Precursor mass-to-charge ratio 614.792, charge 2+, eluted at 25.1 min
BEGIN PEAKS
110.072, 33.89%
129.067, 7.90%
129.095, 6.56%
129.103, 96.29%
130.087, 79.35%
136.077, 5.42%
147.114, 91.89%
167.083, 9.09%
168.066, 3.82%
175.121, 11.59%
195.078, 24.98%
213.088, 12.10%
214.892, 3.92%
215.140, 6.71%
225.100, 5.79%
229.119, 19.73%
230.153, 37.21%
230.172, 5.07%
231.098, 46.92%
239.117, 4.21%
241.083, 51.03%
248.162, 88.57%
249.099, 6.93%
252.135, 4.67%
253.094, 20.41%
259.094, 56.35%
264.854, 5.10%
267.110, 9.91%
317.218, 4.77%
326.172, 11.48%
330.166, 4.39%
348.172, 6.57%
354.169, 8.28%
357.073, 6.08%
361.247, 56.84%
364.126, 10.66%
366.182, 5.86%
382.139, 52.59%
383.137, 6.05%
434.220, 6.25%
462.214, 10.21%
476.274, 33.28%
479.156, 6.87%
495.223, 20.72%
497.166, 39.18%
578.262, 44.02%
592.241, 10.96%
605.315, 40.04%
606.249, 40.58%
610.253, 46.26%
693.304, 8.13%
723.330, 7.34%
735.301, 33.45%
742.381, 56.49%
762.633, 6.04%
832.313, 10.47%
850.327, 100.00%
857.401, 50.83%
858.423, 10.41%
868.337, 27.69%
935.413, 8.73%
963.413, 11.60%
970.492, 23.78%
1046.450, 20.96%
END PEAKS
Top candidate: EEIDHEDITK
Conf.: secure, 99%
Modified residues: none
Formula: C51H81N13O22
Calculated monoisotopic mass: 1227.5619 Da
Cleavages seen: 8 of 9
Protein: Interleukin-12 subunit alpha (IL12A, P29459)
Location: 67-76
Species: Homo sapiens
Order not shown by the fragments: none
Fragment matches:
* 110.072 = imm H
* 129.103 = y(1)-H2O+
* 130.087 = y(1)-NH3+
* 147.114 = y(1)+
* 215.140 = int(IT)
* 225.100 = int(DH-CO)
* 229.119 = int(ID)
* 230.153 = y(2)-H2O+
* 231.098 = a(2)+
* 239.117 = int(HE-CO)
* 241.083 = b(2)-H2O+
* 248.162 = y(2)+
* 249.099 = int(HE-H2O)
* 253.094 = int(DH)
* 259.094 = b(2)+
* 267.110 = int(HE)
* 330.166 = int(DIT)
* 354.169 = b(3)-H2O+
* 361.247 = y(3)+
* 364.126 = int(DHE-H2O)
* 366.182 = int(IDH)
* 382.139 = int(DHE)
* 476.274 = y(4)+
* 495.223 = int(EIDH)
* 497.166 = int(DHED)
* 605.315 = y(5)+
* 735.301 = b(6)-H2O+
* 742.381 = y(6)+
* 850.327 = b(7)-H2O+
* 857.401 = y(7)+
* 868.337 = b(7)+
* 963.413 = b(8)-H2O+
* 970.492 = y(8)+

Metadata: This sample is of Homo sapiens origin. Fragmentation was carried out by HCD.